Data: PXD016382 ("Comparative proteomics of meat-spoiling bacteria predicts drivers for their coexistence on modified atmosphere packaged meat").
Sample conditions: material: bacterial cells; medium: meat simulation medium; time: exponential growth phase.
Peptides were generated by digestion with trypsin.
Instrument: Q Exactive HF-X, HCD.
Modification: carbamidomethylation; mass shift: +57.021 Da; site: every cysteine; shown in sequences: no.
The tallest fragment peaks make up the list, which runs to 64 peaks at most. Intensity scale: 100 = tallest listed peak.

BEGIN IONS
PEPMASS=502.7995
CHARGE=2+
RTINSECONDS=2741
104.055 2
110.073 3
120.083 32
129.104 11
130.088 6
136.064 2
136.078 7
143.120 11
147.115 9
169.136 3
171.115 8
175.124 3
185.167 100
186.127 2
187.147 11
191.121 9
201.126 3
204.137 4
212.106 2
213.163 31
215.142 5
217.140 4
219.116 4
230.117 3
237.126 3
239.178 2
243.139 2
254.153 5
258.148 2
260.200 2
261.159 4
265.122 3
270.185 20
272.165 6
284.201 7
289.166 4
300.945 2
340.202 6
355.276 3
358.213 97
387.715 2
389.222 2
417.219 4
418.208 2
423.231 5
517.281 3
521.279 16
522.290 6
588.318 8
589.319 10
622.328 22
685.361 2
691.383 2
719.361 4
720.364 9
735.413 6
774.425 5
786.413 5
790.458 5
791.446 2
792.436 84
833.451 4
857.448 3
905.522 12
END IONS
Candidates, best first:
#1 VLGLTYPGGK: 0.99
Mods: none | Chemical formula: C47H77N11O13 | Precursor error: +14.1 ppm | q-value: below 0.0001 | Order not fixed by the main ion series: none
Labelled peaks: 147.115 y1; 204.137 y2; 261.159 y3; 358.213 y4; 521.279 y5; 622.328 y6; 735.413 y7; 792.436 y8; 905.522 y9; 213.163 b2; 270.185 b3; 129.104 y1-H2O; 130.088 y1-NH3; 186.127 y2-H2O; 340.202 y4-H2O; 774.425 y8-H2O; 387.715 y8-H2O^2; 185.167 a2; 143.120 internal LG-CO; 171.115 internal LG; 187.147 internal LT-CO; 212.106 internal PGG; 215.142 internal LT; 237.126 internal TY-CO; 254.153 internal GLT-H2O; 265.122 internal TY; 272.165 internal GLT; 284.201 internal LGL; 136.078 immonium Y